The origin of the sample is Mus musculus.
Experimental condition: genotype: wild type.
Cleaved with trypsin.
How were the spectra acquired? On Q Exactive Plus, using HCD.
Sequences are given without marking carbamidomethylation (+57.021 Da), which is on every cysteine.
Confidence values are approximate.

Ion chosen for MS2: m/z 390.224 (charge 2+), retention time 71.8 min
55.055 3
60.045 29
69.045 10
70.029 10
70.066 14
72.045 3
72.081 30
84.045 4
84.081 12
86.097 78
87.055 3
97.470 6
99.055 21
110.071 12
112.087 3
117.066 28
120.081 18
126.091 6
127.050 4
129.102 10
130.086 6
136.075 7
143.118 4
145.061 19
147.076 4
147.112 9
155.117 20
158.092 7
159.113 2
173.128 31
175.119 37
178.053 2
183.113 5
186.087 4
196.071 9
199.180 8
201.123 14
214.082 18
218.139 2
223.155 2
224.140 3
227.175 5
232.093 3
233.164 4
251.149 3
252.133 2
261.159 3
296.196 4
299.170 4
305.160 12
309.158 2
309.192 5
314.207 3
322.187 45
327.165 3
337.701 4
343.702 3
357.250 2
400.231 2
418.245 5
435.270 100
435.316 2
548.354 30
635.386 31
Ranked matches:
#1 GSSLLFR, moderate, 75%
Fragment assignments: 60.045 = S immonium; 86.097 = L/I immonium; 112.087 = R-NH3 immonium; 117.066 = a2; 120.081 = F immonium; 127.050 = b2-H2O; 145.061 = b2; 158.092 = y1-NH3; 173.128 = internal-SL-CO; 175.119 = y1; 183.113 = internal-SL-H2O; 199.180 = internal-LL-CO; 201.123 = internal-SL; 214.082 = b3-H2O; 227.175 = internal-LL; 232.093 = b3; 233.164 = internal-LF-CO; 261.159 = internal-LF; 296.196 = internal-SLL-H2O; 305.160 = y2-NH3; 309.192 = y5-H2O^2+; 314.207 = internal-SLL; 322.187 = y2; 327.165 = b4-H2O; 418.245 = y3-NH3; 435.270 = y3; 548.354 = y4; 635.386 = y5